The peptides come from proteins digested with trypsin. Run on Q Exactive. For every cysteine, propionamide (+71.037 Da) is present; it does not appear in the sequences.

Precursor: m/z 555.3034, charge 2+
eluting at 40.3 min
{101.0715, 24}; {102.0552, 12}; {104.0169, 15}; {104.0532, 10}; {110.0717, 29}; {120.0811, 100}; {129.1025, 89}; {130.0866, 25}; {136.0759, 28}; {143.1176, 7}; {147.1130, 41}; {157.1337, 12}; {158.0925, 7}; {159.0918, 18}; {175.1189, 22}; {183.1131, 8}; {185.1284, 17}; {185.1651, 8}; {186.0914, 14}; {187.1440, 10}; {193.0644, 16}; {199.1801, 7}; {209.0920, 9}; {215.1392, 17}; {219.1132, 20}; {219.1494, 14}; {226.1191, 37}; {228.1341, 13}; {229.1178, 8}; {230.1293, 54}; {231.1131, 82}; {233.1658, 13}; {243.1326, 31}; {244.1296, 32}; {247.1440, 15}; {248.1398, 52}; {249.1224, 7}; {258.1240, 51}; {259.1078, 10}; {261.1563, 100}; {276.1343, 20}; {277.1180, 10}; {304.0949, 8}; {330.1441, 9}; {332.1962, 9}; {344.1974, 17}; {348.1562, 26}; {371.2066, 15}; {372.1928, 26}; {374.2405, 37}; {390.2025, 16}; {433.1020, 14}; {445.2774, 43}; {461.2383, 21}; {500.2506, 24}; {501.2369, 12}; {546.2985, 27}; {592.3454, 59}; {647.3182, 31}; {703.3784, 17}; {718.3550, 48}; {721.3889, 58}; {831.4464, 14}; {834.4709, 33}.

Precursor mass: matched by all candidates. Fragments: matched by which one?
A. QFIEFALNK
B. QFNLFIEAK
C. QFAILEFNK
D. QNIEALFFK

QFIEFALNK, choice A.

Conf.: 99%
Peaks accounted for: {"y1": 147.1130, "y2": 261.1563, "y3": 374.2405, "y4": 445.2774, "y5": 592.3454, "y6": 721.3889, "y7": 834.4709, "b2": 276.1343, "y1-H2O": 129.1025, "y1-NH3": 130.0866, "y2-NH3": 244.1296, "y6-H2O": 703.3784, "b2-H2O": 258.1240, "b2-NH3": 259.1078, "b3-H2O": 371.2066, "b3-NH3": 372.1928, "b4-H2O": 500.2506, "b4-NH3": 501.2369, "b5-H2O": 647.3182, "b6-H2O": 718.3550, "b7-H2O": 831.4464, "a1": 101.0715, "a2": 248.1398, "precursor-H2O^2": 546.2985, "internal AL-CO": 157.1337, "internal AL": 185.1284, "internal IE-CO": 215.1392, "internal FA": 219.1132, "internal LN": 228.1341, "internal IE": 243.1326, "internal EF-CO": 249.1224, "internal EF": 277.1180, "internal EFA-H2O": 330.1441, "internal FAL": 332.1962, "internal EFA": 348.1562, "internal FIE": 390.2025, "internal IEFA": 461.2383, "imm(E)": 102.0552, "imm(F)": 120.0811}